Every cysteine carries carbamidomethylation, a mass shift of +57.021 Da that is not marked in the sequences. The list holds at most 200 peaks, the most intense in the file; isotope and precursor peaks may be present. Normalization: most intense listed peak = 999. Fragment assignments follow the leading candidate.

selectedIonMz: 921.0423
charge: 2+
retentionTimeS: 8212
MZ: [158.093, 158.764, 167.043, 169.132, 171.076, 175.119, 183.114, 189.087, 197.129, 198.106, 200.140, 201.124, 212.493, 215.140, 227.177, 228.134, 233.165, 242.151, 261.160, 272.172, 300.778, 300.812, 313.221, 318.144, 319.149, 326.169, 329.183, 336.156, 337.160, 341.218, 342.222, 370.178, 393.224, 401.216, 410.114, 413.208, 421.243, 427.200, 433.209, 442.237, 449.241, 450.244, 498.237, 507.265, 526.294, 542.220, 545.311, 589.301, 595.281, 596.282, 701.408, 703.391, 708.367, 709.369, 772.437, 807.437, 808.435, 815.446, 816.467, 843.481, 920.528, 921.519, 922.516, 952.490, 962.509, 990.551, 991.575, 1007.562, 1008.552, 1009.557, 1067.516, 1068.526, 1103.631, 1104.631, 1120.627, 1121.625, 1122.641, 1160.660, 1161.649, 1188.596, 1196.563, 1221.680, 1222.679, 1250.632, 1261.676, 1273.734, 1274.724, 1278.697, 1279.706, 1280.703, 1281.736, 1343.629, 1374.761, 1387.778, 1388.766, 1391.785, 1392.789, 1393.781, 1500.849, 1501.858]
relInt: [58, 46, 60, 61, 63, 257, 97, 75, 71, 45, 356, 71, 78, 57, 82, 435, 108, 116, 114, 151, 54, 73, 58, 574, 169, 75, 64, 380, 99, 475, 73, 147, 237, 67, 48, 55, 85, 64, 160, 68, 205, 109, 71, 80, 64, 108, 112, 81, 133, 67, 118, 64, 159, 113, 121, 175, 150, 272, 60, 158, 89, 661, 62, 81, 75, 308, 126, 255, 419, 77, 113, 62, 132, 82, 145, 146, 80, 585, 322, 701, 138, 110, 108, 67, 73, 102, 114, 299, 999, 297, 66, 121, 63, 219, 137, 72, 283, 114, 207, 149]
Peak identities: 175.12 y1 +R, 545.31 y4 +WLA, 701.41 y6 +GV, 772.44 y7 +A, 843.48 y8 +A, 990.55 y9 +F, 1103.63 y10 +L, 1160.66 y11 +G, 1273.73 y12 +L, 1387.78 y13 +N, 1500.85 y14 +L, 228.13 b2 +NL, 341.22 b3 +I, 158.09 y1-NH3, 200.14 a2, 313.22 a3, 342.22 b3+i, 1104.63 y10+i, 1501.86 y14+i
Candidates, best first:
* NLILNLGLFAAGVWLAR (99%)
Mods: none
Calculated monoisotopic mass: 1840.0723 Da
Explained intensity: 25%
Cleavages seen: 12 of 16
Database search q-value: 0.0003
Taxon: Rattus norvegicus
Precursor neutral mass: 1840.070 Da

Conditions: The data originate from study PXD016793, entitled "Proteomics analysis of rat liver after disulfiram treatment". The sample material stems from Rattus norvegicus. Recorded for this sample: strain: Sprague-Dawley; material: liver; treatment: disulfiram; dose: 100 mg/kg body weight; medium: standard diet; time: 12 weeks. The peptides come from proteins digested with trypsin. The mass spectrometer used was Q Exactive, with HCD as the fragmentation method.